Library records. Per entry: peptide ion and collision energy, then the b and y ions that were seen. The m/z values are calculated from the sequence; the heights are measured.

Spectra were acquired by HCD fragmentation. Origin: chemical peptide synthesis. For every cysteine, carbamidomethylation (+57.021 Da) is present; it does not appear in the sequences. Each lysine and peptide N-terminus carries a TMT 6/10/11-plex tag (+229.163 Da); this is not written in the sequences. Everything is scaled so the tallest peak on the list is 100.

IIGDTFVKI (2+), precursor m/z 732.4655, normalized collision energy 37
m/z: 343.254; ab: 100; annotation: b1 | m/z: 628.387; ab: 53; annotation: b4 | m/z: 489.360; ab: 45; annotation: y2 | m/z: 836.544; ab: 37; annotation: y5 | m/z: 456.338; ab: 36; annotation: b2 | m/z: 1121.677; ab: 36; annotation: y8
m/z: 666.918; ab: 35; annotation: b8 2+ | m/z: 1008.593; ab: 33; annotation: y7 | m/z: 876.503; ab: 22; annotation: b6 | m/z: 588.428; ab: 21; annotation: y3 | m/z: 975.571; ab: 18; annotation: b7 | m/z: 729.434; ab: 16; annotation: b5
m/z: 735.497; ab: 14; annotation: y4 | m/z: 513.360; ab: 8; annotation: b3 | m/z: 951.571; ab: 6; annotation: y6

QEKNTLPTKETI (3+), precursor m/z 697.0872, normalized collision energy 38
m/z: 530.314; ab: 100; annotation: b5 2+ | m/z: 917.551; ab: 89; annotation: y6 | m/z: 586.856; ab: 84; annotation: b6 2+ | m/z: 479.790; ab: 27; annotation: b4 2+ | m/z: 459.279; ab: 16; annotation: y6 2+ | m/z: 358.229; ab: 13; annotation: b1
m/z: 487.271; ab: 13; annotation: b2 | m/z: 958.572; ab: 12; annotation: b4 | m/z: 1172.704; ab: 12; annotation: b6 | m/z: 801.995; ab: 10; annotation: y10 2+ | m/z: 1030.635; ab: 10; annotation: y7 | m/z: 422.768; ab: 9; annotation: b3 2+
m/z: 719.450; ab: 9; annotation: y4 | m/z: 820.498; ab: 9; annotation: y5 | m/z: 685.906; ab: 8; annotation: b8 2+ | m/z: 866.516; ab: 8; annotation: y11 2+ | m/z: 1059.620; ab: 7; annotation: b5 | m/z: 515.821; ab: 5; annotation: y7 2+
m/z: 1131.682; ab: 4; annotation: y8 | m/z: 635.382; ab: 3; annotation: b7 2+ | m/z: 1245.725; ab: 3; annotation: y9 | m/z: 233.150; ab: 2; annotation: y2 | m/z: 132.102; ab: 1; annotation: y1

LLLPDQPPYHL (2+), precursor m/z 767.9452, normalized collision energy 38
m/z: 569.422; ab: 100; annotation: b3 | m/z: 269.161; ab: 59; annotation: y2 | m/z: 456.338; ab: 59; annotation: b2 | m/z: 626.330; ab: 41; annotation: y5 | m/z: 781.502; ab: 41; annotation: b5 | m/z: 909.561; ab: 39; annotation: b6
m/z: 343.254; ab: 34; annotation: b1 | m/z: 529.277; ab: 11; annotation: y4 | m/z: 432.224; ab: 3; annotation: y3 | m/z: 966.468; ab: 3; annotation: y8 | m/z: 1266.729; ab: 3; annotation: b9 | m/z: 1006.613; ab: 2; annotation: b7
m/z: 702.398; ab: 1; annotation: b10 2+ | m/z: 754.388; ab: 1; annotation: y6

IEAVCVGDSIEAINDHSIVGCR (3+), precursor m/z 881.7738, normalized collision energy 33
m/z: 642.402; ab: 100; annotation: b4 | m/z: 802.433; ab: 85; annotation: b5 | m/z: 1057.484; ab: 75; annotation: y9 | m/z: 828.414; ab: 66; annotation: y7 | m/z: 901.501; ab: 50; annotation: b6 | m/z: 1073.550; ab: 48; annotation: b8
m/z: 691.356; ab: 45; annotation: y6 | m/z: 1160.582; ab: 45; annotation: b9 | m/z: 543.334; ab: 40; annotation: b3 | m/z: 1170.568; ab: 35; annotation: y10 | m/z: 1241.606; ab: 35; annotation: y11 | m/z: 1370.648; ab: 34; annotation: y12
m/z: 491.239; ab: 32; annotation: y4 | m/z: 392.171; ab: 31; annotation: y3 | m/z: 943.441; ab: 30; annotation: y8 | m/z: 175.119; ab: 24; annotation: y1 | m/z: 621.306; ab: 22; annotation: y11 2+ | m/z: 472.297; ab: 13; annotation: b2
m/z: 343.254; ab: 12; annotation: b1 | m/z: 604.324; ab: 10; annotation: y5 | m/z: 414.711; ab: 8; annotation: y7 2+ | m/z: 585.788; ab: 8; annotation: y10 2+

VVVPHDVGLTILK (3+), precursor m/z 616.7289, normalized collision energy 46
m/z: 527.375; ab: 100; annotation: b3 | m/z: 428.307; ab: 50; annotation: b2 | m/z: 438.761; ab: 27; annotation: b6 2+ | m/z: 376.276; ab: 19; annotation: y1 | m/z: 489.360; ab: 19; annotation: y2 | m/z: 329.239; ab: 16; annotation: b1
m/z: 381.247; ab: 11; annotation: b5 2+ | m/z: 602.444; ab: 7; annotation: y3 | m/z: 703.492; ab: 7; annotation: y4 | m/z: 516.806; ab: 5; annotation: b8 2+ | m/z: 624.428; ab: 4; annotation: b4 | m/z: 873.597; ab: 3; annotation: y6
m/z: 488.295; ab: 2; annotation: b7 2+ | m/z: 816.576; ab: 1; annotation: y5

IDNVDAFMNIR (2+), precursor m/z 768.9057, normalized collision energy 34
m/z: 751.392; ab: 100; annotation: y6 | m/z: 786.419; ab: 86; annotation: b5 | m/z: 458.281; ab: 64; annotation: b2 | m/z: 175.119; ab: 43; annotation: y1 | m/z: 1079.530; ab: 43; annotation: y9 | m/z: 857.457; ab: 36; annotation: b6
m/z: 1194.557; ab: 36; annotation: y10 | m/z: 343.254; ab: 29; annotation: b1 | m/z: 1004.525; ab: 29; annotation: b7 | m/z: 572.324; ab: 14; annotation: b3 | m/z: 671.393; ab: 14; annotation: b4 | m/z: 866.419; ab: 14; annotation: y7
m/z: 1135.566; ab: 14; annotation: b8 | m/z: 1249.608; ab: 14; annotation: b9 | m/z: 288.203; ab: 7; annotation: y2 | m/z: 965.487; ab: 7; annotation: y8 | m/z: 1362.693; ab: 7; annotation: b10

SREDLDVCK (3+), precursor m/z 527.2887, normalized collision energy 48
m/z: 359.190; ab: 100; annotation: b4 2+ | m/z: 473.246; ab: 61; annotation: b6 2+ | m/z: 536.306; ab: 41; annotation: y2 | m/z: 376.276; ab: 34; annotation: y1 | m/z: 237.155; ab: 20; annotation: b2 2+ | m/z: 945.484; ab: 16; annotation: b6
m/z: 635.375; ab: 14; annotation: y3 | m/z: 301.677; ab: 11; annotation: b3 2+ | m/z: 717.373; ab: 11; annotation: b4 | m/z: 317.202; ab: 9; annotation: b1 | m/z: 750.402; ab: 6; annotation: y4 | m/z: 415.732; ab: 4; annotation: b5 2+
m/z: 863.486; ab: 3; annotation: y5 | m/z: 268.657; ab: 2; annotation: y2 2+ | m/z: 522.780; ab: 2; annotation: b7 2+ | m/z: 602.346; ab: 2; annotation: b3 | m/z: 830.457; ab: 2; annotation: b5 | m/z: 1044.552; ab: 1; annotation: b7

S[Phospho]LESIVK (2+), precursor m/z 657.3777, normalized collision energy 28
m/z: 376.276; ab: 100; annotation: y1 | m/z: 675.460; ab: 56; annotation: y4 | m/z: 397.169; ab: 52; annotation: b1 | m/z: 475.344; ab: 44; annotation: y2 | m/z: 917.587; ab: 33; annotation: y6 | m/z: 804.503; ab: 29; annotation: y5
m/z: 639.295; ab: 28; annotation: b3 | m/z: 588.428; ab: 20; annotation: y3 | m/z: 938.480; ab: 18; annotation: b6 | m/z: 510.253; ab: 8; annotation: b2

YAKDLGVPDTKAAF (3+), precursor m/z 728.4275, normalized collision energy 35
m/z: 468.781; ab: 100; annotation: b4 2+ | m/z: 553.834; ab: 100; annotation: b6 2+ | m/z: 978.546; ab: 66; annotation: y7 | m/z: 603.368; ab: 57; annotation: b7 2+ | m/z: 766.466; ab: 30; annotation: y5 | m/z: 709.408; ab: 18; annotation: b9 2+
m/z: 393.234; ab: 16; annotation: b1 | m/z: 525.323; ab: 16; annotation: b5 2+ | m/z: 1106.661; ab: 16; annotation: b6 | m/z: 896.024; ab: 14; annotation: y13 2+ | m/z: 1205.729; ab: 13; annotation: b7 | m/z: 936.555; ab: 11; annotation: b4
m/z: 489.777; ab: 10; annotation: y7 2+ | m/z: 881.493; ab: 10; annotation: y6 | m/z: 1247.720; ab: 9; annotation: y10 | m/z: 464.271; ab: 8; annotation: b2 | m/z: 1134.636; ab: 8; annotation: y9 | m/z: 860.506; ab: 7; annotation: y12 2+
m/z: 665.418; ab: 6; annotation: y4 | m/z: 411.268; ab: 5; annotation: b3 2+ | m/z: 759.932; ab: 4; annotation: b10 2+ | m/z: 166.086; ab: 2; annotation: y1

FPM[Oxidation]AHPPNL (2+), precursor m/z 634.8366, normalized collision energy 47
m/z: 377.239; ab: 100; annotation: b1 | m/z: 343.198; ab: 59; annotation: y3 | m/z: 440.250; ab: 54; annotation: y4 | m/z: 246.145; ab: 24; annotation: y2 | m/z: 474.291; ab: 12; annotation: b2 | m/z: 621.327; ab: 11; annotation: b3
m/z: 692.364; ab: 6; annotation: b4 | m/z: 132.102; ab: 2; annotation: y1